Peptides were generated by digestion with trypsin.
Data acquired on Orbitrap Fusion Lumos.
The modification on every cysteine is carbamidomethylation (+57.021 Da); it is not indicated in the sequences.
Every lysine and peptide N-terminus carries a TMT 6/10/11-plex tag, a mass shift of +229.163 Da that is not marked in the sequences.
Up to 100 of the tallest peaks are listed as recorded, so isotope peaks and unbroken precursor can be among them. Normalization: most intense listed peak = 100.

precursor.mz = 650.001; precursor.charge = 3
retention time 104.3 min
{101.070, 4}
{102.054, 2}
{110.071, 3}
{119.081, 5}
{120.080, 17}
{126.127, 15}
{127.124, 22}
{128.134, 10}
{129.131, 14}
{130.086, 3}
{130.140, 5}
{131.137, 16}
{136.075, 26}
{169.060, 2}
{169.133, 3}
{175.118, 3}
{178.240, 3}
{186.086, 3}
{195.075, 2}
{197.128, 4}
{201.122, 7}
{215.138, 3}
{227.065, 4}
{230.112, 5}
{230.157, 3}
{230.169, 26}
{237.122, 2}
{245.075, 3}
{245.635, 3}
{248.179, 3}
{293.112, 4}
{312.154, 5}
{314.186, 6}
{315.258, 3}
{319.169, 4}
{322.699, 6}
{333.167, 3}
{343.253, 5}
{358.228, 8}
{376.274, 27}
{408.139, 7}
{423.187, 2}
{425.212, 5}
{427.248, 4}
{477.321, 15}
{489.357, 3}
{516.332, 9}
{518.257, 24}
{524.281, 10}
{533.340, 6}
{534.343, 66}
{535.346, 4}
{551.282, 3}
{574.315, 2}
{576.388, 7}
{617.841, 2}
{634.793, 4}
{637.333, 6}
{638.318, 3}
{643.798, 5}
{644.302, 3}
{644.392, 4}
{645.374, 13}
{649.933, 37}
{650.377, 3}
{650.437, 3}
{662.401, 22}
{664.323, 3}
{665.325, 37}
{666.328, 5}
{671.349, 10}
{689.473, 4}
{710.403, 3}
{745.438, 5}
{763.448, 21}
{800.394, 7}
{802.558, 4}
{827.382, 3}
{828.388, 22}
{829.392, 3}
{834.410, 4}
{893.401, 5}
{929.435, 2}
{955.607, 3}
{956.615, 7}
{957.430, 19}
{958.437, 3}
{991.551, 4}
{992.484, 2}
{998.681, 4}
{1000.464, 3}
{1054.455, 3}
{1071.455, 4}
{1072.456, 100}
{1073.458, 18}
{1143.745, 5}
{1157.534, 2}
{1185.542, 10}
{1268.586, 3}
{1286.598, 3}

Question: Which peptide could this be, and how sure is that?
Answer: QCFYEDITQGTK (99%)

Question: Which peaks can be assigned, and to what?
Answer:
1072.46 → b(6)
534.34 → y(3)
665.33 → b(3)
376.27 → y(1)
136.08 → imm Y
230.17 → intact tag
518.26 → b(2)
662.40 → y(4)
828.39 → b(4)
127.12 → tag reporter
763.45 → y(5)
957.43 → b(5)
1073.46 → b(6) isotope
120.08 → imm F
131.14 → tag reporter
477.32 → y(2)
126.13 → tag reporter
129.13 → tag reporter
645.37 → y(4)-NH3
128.13 → tag reporter
1185.54 → b(7)
516.33 → y(3)-H2O
358.23 → b(1)
800.39 → a(4)
408.14 → int(YED)
637.33 → a(3)
322.70 → y(4)-H2O++
130.14 → tag reporter
666.33 → b(3) isotope
745.44 → y(5)-H2O
230.11 → int(TQ)
644.39 → y(4)-H2O
991.55 → y(7)
197.13 → int(IT-H2O)
101.07 → imm Q
293.11 → int(YE)
535.35 → y(3) isotope
227.07 → int(ED-H2O)
829.39 → b(4) isotope
958.44 → b(5) isotope
186.09 → int(QG)
1286.60 → b(8)
245.08 → int(ED)
215.14 → int(IT)
1054.46 → b(6)-H2O
1268.59 → b(8)-H2O
230.16 → y(2)-H2O++
102.05 → imm E
929.44 → a(5)